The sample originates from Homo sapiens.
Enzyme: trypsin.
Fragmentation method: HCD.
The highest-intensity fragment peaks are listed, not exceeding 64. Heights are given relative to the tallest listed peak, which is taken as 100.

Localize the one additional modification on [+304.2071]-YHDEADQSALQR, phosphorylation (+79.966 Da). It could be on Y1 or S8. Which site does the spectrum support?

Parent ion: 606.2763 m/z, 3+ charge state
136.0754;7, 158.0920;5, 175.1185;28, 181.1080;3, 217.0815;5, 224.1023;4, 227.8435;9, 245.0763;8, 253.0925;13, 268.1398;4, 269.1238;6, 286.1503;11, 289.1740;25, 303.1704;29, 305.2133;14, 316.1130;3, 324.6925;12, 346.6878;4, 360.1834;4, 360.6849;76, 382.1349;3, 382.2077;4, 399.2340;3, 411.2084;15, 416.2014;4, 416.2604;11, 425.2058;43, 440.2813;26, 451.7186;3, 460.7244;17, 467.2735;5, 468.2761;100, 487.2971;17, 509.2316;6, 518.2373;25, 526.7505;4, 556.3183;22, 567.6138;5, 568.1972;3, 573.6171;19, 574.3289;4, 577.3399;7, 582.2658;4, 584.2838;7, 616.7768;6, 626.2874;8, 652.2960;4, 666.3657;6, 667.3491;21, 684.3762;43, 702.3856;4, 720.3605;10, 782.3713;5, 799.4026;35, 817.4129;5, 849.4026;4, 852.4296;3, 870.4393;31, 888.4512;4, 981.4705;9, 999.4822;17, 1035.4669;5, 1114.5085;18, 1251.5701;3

A fit to b3(2+) at 360.6849, b4(2+) at 425.2058 and b1 at 468.2761 is obtained with S8 and not with Y1. The peptide is [+304.2071]-YHDEADQS[+79.9663]ALQR; the site is S8.

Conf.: near certain
Labelled peaks: Y immonium = 136.0754, y1-NH3 = 158.0920, y1 = 175.1185, int DE-CO = 217.0815, int DE = 245.0763, int HD = 253.0925, y2-NH3 = 286.1503, b2(2+) = 303.1704, whole tag = 305.2133, int DEA = 316.1130, b3(2+) = 360.6849, int HDE = 382.1349, y3-NH3 = 399.2340, b4-H2O(2+) = 416.2014, y3 = 416.2604, b4(2+) = 425.2058, a1 = 440.2813, b5-H2O(2+) = 451.7186, b5(2+) = 460.7244, b1 = 468.2761, y4 = 487.2971, b6-H2O(2+) = 509.2316, b6(2+) = 518.2373, y5-H3PO4 = 556.3183, p-H3PO4(3+) = 573.6171, a2 = 577.3399, b7(2+) = 582.2658, b8-H3PO4(2+) = 616.7768, y11-H3PO4(2+) = 626.2874, b9-H3PO4(2+) = 652.2960, y6-H3PO4 = 684.3762, b3 = 720.3605, y7-H3PO4 = 799.4026, b4 = 849.4026, y8-H3PO4 = 870.4393, y9-H3PO4 = 999.4822, b6 = 1035.4669, y10-H3PO4 = 1114.5085, y11-H3PO4 = 1251.5701